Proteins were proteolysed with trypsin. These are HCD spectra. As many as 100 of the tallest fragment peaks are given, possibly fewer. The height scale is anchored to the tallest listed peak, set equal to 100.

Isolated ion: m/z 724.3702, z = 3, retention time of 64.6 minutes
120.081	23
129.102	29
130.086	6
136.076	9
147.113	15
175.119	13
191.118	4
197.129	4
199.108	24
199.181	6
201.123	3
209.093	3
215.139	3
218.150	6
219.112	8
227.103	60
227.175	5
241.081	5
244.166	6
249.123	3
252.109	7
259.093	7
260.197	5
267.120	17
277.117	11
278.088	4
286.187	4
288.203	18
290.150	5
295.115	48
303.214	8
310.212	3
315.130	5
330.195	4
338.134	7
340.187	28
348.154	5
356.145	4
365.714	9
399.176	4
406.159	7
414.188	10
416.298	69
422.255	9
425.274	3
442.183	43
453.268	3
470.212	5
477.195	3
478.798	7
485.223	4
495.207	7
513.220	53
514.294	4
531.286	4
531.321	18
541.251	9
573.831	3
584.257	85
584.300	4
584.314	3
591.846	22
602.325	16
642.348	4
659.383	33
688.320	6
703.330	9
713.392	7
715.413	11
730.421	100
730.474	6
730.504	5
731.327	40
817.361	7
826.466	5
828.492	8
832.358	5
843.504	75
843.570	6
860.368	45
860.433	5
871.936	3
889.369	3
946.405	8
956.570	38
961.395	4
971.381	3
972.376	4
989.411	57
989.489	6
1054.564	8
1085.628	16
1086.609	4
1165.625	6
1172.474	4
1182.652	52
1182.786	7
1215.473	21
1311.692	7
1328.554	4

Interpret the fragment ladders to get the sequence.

A neutral mass of 2170.089 Da follows from the precursor at m/z 724.3702 with charge 3+.

y ladder from the C-terminus, baseline water + proton = 19.018:
y1 147.113: +128.095 = K
y2 303.214: +156.101 = R
y3 416.298: +113.084 = L/I
y4 531.321: +115.023 = D
y5 659.383: +128.062 = Q
y6 730.421: +71.038 = A
y7 843.504: +113.083 = L/I
y9 1085.628: +242.124 = a gap (could be E + L/I, or K + N, in either order)
What is left from the last y ion to MH+: 1085.47 = a gap, left open

b fragments, read from the N-terminus, starting with one proton (1.007):
b ion 295.115: +294.108 = a gap (could be F + M(+15.99), or M + Y, in either order)
b ion 442.183: +147.068 = F
b ion 513.220: +71.037 = A
b ion 584.257: +71.037 = A
b ion 731.327: +147.070 = F
b ion 860.368: +129.041 = E
b ion 989.411: +129.043 = E

Between the cleavages of b 989.411 and y 1085.628, by the precursor mass: 97.06 = P

The steps fix (294.108 Da)FAAFEEP(242.124 Da)LAQDLRK, where a mass stands for residues that they leave open. Each L may be isoleucine.

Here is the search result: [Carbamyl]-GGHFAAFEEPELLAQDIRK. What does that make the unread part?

Gap 294.108 -> [Carbamyl]-GGH (294.108)
Gap 242.124 -> EL (242.127)
Whole peptide: calculated 2170.081 Da, measured 2170.089.

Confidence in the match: 99%
Assignments: 120.081 is imm F; 129.102 is y1-H2O; 130.086 is y1-NH3; 147.113 is y1; 191.118 is internal-FA-CO; 199.108 is internal-EP-CO; 199.181 is internal-LL-CO; 209.093 is internal-EP-H2O; 219.112 is internal-FA; 227.103 is internal-EP; 227.175 is internal-LL; 241.081 is internal-EE-H2O; 249.123 is internal-FE-CO; 259.093 is internal-EE; 267.120 is a3; 277.117 is internal-FE; 286.187 is y2-NH3; 290.150 is internal-FAA; 295.115 is b3; 303.214 is y2; 315.130 is internal-AQD; 330.195 is y5(2+); 338.134 is internal-EEP-H2O; 340.187 is internal-PEL; 348.154 is internal-AFE; 356.145 is internal-EEP; 365.714 is y6(2+); 406.159 is internal-FEE; 414.188 is a4; 416.298 is y3; 422.255 is y7(2+); 442.183 is b4; 453.268 is internal-PELL; 477.195 is internal-AFEE; 478.798 is y8(2+); 485.223 is a5; 495.207 is b9(2+); 513.220 is b5; 514.294 is y4-NH3; 531.321 is y4; 584.257 is b6; 591.846 is y10(2+); 659.383 is y5; 703.330 is a7; 713.392 is y6-NH3; 730.421 is y6; 731.327 is b7; 843.504 is y7; 860.368 is b8; 989.411 is b9; 1085.628 is y9